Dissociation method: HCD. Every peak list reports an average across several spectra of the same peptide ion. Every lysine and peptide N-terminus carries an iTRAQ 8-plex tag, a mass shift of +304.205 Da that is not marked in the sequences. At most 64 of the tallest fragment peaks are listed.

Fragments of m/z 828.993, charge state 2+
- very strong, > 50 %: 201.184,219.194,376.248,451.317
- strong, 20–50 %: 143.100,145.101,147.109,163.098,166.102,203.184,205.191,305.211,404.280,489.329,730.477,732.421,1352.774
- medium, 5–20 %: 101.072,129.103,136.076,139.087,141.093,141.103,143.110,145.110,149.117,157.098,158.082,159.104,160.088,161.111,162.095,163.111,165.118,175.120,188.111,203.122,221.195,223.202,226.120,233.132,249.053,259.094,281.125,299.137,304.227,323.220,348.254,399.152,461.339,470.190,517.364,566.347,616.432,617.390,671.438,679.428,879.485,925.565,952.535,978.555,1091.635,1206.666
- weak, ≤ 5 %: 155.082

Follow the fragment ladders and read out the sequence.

Precursor neutral mass is 1655.971 Da (m/z 828.993, charge state 2+).

Series: y; read from: C-terminus; start: water plus a proton (19.018):
y1 451.317: +432.299 = K(+304.21)
y2 566.347: +115.030 = D
y3 679.428: +113.081 = L/I
y5 925.565: +246.137 = a gap that could be F + V
Spacing between the final y ion and MH+: 731.41 = a gap, not read here

b series, read from the N-terminus, beginning at a proton (1.007):
b1 376.248: +375.241 = A with the terminal +304.21
b2 489.329: +113.081 = L/I
b3 617.390: +128.061 = Q
b4 732.421: +115.031 = D
b5 879.485: +147.064 = F
b6 978.555: +99.070 = V
b7 1091.635: +113.080 = L/I
b8 1206.666: +115.031 = D
Final b -> MH+ less water: 432.30 = K(+304.21)

Spectrum assigned to ALQDFVIDK (calc. 1655.971 Da). Note that the steps do not separate L from I.

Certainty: 0.99
Fragment ions: 376.248 is b1+ | 451.317 is y1+ | 732.421 is b4+ | 305.211 is intact tag | 489.329 is b2+ | 879.485 is b5+ | 978.555 is b6+ | 617.390 is b3+ | 679.428 is y3+ | 566.347 is y2+ | 1206.666 is b8+ | 925.565 is y5+ | 348.254 is a1+ | 461.339 is a2+ | 1091.635 is b7+ | 101.072 is Imm-Q